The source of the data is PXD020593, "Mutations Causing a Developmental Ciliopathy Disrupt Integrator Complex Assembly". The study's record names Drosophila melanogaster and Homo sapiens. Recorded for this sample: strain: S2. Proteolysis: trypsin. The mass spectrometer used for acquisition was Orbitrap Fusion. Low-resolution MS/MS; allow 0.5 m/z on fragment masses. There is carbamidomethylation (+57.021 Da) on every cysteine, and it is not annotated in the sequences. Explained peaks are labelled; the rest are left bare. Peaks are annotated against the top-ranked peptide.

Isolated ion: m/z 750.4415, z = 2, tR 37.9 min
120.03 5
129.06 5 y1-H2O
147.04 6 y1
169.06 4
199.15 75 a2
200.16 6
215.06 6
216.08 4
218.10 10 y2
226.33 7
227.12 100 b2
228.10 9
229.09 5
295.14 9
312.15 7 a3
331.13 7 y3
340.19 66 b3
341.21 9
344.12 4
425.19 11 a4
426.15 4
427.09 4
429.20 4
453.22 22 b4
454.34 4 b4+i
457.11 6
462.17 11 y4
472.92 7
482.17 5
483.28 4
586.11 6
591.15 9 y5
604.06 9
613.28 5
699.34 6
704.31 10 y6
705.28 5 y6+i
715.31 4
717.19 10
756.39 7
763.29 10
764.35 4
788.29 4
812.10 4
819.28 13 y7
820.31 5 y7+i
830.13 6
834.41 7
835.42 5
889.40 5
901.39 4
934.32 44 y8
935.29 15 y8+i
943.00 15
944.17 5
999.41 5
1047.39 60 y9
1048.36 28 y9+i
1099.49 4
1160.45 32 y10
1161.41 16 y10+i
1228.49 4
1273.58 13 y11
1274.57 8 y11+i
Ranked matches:
- LLLLIDDIEMIAK	secure
PTMs: none
Molecular formula: C69H122N14O20S
Precursor error: +0.3 ppm
Intensity explained: 72%
Backbone bonds with an ion: 11 of 12
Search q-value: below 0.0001
Observed mass: 1498.868 Da